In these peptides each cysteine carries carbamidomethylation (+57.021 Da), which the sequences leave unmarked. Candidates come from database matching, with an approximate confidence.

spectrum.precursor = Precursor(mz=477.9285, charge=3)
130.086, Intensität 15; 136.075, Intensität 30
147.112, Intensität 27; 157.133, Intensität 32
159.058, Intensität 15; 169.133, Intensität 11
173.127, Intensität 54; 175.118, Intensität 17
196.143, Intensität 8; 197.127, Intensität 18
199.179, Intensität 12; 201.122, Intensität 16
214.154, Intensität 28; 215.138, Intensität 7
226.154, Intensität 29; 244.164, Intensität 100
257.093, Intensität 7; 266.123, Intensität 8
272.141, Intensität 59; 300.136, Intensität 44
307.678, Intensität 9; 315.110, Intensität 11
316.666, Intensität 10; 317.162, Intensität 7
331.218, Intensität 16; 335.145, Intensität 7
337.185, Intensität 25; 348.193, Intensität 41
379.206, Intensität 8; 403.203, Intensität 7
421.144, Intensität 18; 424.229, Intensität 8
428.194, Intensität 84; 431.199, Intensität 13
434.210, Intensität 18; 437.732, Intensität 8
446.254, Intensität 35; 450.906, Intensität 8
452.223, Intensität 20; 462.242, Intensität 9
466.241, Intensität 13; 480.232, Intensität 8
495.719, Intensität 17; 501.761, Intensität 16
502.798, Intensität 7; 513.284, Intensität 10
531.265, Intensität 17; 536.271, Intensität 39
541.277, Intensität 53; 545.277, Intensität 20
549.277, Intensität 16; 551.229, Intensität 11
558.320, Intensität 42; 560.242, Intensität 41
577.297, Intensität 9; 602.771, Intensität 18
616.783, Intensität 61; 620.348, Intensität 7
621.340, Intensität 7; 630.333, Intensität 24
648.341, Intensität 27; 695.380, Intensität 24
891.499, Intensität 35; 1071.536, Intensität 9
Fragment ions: y1 (147.112) | y2 (244.164) | y6 (558.320) | y7 (695.380) | y7²⁺ (348.193) | y9 (891.499) | y9²⁺ (446.254) | y10²⁺ (502.798) | b2 (300.136) | b3 (428.194) | b4 (541.277) | b7²⁺ (437.732) | b8²⁺ (466.241) | b9²⁺ (501.761) | b10²⁺ (545.277) | y1-NH3 (130.086) | y2-H2O (226.154) | b10-H2O (1071.536) | b10-H2O²⁺ (536.271) | a2 (272.141) | a4 (513.284) | PV-CO internal (169.133) | PV internal (197.127) | HGA internal (266.123) | PVHGA internal (462.242) | PVHGAS internal (549.277)
Candidate: (+26)-LCQIPVHGASVPK (0.85)
Calculated monoisotopic mass: 1430.7704 Da | Precursor error: -4.7 ppm | Bond coverage: 10 of 12 | Precursor neutral mass: 1430.764 Da | Stretches of unproven order: L1-C2, P5-V6

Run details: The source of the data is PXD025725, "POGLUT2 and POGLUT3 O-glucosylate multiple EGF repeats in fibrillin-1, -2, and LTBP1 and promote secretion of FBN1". The sample under study is from Homo sapiens. Sample conditions: strain: HEK293T; material: recombinant protein purified from conditioned medium; genotype: wild type; protein: LTBP1. Protease used: trypsin. For these measurements the instrument was Q Exactive and fragmentation was done by HCD.